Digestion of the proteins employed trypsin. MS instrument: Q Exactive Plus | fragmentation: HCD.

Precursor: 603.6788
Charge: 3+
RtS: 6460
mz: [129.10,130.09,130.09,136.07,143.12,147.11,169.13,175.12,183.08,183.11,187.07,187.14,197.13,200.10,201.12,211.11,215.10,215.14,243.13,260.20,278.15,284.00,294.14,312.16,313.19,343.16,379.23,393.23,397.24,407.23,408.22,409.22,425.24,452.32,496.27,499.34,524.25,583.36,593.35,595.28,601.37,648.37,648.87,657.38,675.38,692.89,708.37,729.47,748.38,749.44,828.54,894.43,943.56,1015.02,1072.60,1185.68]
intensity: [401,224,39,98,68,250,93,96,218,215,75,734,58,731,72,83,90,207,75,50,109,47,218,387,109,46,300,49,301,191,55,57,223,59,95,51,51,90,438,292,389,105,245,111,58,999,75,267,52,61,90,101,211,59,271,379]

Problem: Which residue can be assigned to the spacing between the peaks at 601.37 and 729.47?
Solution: The peaks are 128.10 apart, matching lysine (K) with residue mass 128.09.

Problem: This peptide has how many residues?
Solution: Residue count: 16.

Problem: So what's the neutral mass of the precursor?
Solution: 1808.015 Da, from (m/z − 1.00728) × 3.

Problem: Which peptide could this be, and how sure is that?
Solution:
1. (-17.03)-QVTIAQLEDVKPLLMK (confident, 99%)

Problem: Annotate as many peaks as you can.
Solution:
  147.11 y1
  278.15 y2
  601.37 y5
  729.47 y6
  828.54 y7
  943.56 y8
  1072.60 y9
  1185.68 y10
  593.35 y10^2+
  657.38 y11^2+
  692.89 y12^2+
  749.44 y13^2+
  211.11 b2
  312.16 b3
  425.24 b4
  496.27 b5
  129.10 y1-H2O
  130.09 y1-NH3
  648.37 y11-H2O^2+
  648.87 y11-NH3^2+
  294.14 b3-H2O
  407.23 b4-H2O
  183.11 a2
  397.24 a4
  187.14 int TI-CO
  197.13 int TI-H2O
  200.10 int AQ
  201.12 int VT
  215.10 int DV
  215.14 int TI
  243.13 int LE
  313.19 int IAQ
  452.32 int KPLL
Probably co-isolated: DIKPFM(+15.99)VADALADFSR/3 at m/z 604.64, with y1 175.12, y3 409.22, y5 595.28, y6 708.37, y8 894.43